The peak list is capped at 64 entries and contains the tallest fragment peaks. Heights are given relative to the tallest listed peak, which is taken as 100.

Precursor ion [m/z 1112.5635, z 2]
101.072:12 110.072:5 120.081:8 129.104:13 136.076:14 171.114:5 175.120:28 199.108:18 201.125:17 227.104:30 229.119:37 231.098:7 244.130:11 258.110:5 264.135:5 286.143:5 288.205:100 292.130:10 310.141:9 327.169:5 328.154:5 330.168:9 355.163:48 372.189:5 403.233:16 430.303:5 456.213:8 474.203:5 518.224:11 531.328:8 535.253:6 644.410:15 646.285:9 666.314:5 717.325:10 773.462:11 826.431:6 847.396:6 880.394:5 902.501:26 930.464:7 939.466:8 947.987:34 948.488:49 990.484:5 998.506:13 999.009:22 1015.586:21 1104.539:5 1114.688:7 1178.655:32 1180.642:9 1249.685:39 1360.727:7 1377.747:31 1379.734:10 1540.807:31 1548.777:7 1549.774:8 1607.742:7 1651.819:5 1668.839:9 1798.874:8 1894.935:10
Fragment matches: 175.12 (y1), 288.21 (y2), 403.23 (y3), 531.33 (y4), 644.41 (y5), 773.46 (y6), 902.50 (y7), 1015.59 (y8), 1178.66 (y9), 1249.69 (y10), 1377.75 (y11), 1540.81 (y12), 947.99 (y15²⁺), 998.51 (y16²⁺), 229.12 (b2), 330.17 (b3), 847.40 (b7), 1360.73 (y11-NH3), 826.43 (y13-NH3²⁺), 939.47 (y15-NH3²⁺), 666.31 (b6-H2O), 201.13 (a2), 171.11 (internal TP-CO), 199.11 (internal TP), 227.10 (internal PE), 231.10 (internal ET), 244.13 (internal KD), 258.11 (internal EQ), 264.14 (internal QY-CO), 292.13 (internal QY), 310.14 (internal ETP-H2O), 328.15 (internal ETP), 355.16 (internal PEQ), 456.21 (internal TPEQ), 518.22 (internal PEQY), 646.29 (internal PEQYQ), 717.33 (internal PEQYQA), 101.07 (Q immonium), 136.08 (Y immonium), 948.49 (y15²⁺ iso1), 999.01 (y16²⁺ iso1)
What it could be:
#1 VETPEQYQAYLEELKDIR (secure, 99%)
PTMs: none
Theoretical neutral mass: 2223.1059 Da
Matched intensity: 83%
Bond coverage: 14 of 17
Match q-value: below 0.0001
Protein: Cytochrome c oxidase subunit 6, mitochondrial (COX6, A0A1D8PH08)
Protein positions: 116-133
Precursor neutral mass: 2223.112 Da

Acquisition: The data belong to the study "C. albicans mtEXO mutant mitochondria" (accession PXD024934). The biological source of the sample is Candida albicans. The sample: material: isolated mitochondria; extract: FASP trypsin digest. Digestion: trypsin. For these measurements the instrument was LTQ Orbitrap Elite and fragmentation was done by HCD.